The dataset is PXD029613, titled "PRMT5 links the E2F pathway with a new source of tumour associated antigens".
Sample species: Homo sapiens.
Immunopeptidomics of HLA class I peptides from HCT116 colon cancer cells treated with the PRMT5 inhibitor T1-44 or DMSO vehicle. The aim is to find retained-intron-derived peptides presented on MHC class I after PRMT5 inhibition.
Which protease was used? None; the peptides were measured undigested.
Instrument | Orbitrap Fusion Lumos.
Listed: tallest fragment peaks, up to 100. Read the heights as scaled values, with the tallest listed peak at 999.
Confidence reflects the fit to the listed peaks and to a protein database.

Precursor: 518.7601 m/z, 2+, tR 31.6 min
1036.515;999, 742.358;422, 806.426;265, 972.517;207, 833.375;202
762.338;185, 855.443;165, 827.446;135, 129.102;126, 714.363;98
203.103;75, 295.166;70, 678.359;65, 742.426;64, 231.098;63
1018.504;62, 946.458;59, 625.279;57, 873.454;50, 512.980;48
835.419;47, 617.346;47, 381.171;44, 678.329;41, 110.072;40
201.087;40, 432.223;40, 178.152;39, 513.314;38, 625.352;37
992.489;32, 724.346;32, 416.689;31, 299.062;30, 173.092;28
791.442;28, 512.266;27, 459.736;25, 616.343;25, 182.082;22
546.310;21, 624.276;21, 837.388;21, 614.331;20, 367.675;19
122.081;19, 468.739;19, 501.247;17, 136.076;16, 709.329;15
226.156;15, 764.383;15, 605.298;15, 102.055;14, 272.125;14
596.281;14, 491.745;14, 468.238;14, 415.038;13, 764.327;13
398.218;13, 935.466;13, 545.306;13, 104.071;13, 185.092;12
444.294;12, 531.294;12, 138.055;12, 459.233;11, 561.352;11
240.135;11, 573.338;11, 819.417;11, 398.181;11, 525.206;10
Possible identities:
#1 TEKM[Oxidation]VHIY [0.99]
Modifications: oxidation on M4
Chemical formula: C46H73N11O14S
Share of listed intensity explained: 60%
Protein: E3 ubiquitin-protein ligase RFWD3 (RFWD3, Q6PCD5)
Precursor neutral mass: 1035.506 Da
Peak annotations:
prec 1036.515
b6 742.358
y6 806.426
b7 855.443
a7 827.446
a6 714.363
a2 203.103
y2 295.166
b6-64 678.359
y6-64 742.426
b2 231.098
y5 678.329
immonium H 110.072
y3 432.223
b6-18 724.346
b7-64 791.442
internal KM[Oxidation]VH 512.266
y1 182.082
y5-64 614.331
immonium Y 136.076
b5 605.298
immonium E 102.055
y7^2 468.238
y7 935.466
y4 531.294
y7-18^2 459.233